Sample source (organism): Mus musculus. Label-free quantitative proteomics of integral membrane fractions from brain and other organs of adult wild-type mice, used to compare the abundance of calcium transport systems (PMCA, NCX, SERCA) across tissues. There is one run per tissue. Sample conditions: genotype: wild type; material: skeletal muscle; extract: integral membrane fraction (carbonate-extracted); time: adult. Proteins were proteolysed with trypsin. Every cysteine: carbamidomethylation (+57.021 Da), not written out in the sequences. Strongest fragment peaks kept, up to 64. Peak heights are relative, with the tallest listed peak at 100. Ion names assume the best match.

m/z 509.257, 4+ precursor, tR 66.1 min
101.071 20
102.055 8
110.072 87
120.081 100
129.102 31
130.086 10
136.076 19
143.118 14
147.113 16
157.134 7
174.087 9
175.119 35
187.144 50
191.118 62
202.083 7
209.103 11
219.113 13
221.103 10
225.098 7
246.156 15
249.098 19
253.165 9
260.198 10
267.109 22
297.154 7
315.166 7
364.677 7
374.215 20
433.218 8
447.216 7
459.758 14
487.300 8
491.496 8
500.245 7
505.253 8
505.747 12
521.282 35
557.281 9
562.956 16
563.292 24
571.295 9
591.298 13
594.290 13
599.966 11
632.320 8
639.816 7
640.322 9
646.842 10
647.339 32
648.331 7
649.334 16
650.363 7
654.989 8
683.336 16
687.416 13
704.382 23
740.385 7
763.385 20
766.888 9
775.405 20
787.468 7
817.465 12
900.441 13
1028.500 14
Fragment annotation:
175.119  y1
246.156  y2
374.215  y3
521.282  y4
649.334  y5
763.385  y6
900.441  y7
1028.500  y8
571.295  y9^2
683.336  y11^2
775.405  y13^2
562.956  y14^3
654.989  y16^3
491.496  y16^4
219.113  b2
447.216  b8^2
505.253  b13^3
632.320  y5-NH3
766.888  y13-NH3^2
191.118  a2
209.103  int. HA
225.098  int. SH
249.098  int. EH-H2O
267.109  int. EH
101.071  Q immonium
102.055  E immonium
110.072  H immonium
120.081  F immonium
563.292  y14^3+i
Putative peptide: AFEHALSHIQHNQFQAR (prob. 0.99)
PTMs: none
Theoretical neutral mass: 2032.9980 Da
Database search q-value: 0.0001
From protein: Perilipin-4 (Plin4, O88492)
Location: 1239-1255
Protein's organism: Mus musculus
Measured neutral mass: 2032.999 Da
Order taken from the database: A5-L6, S7-H8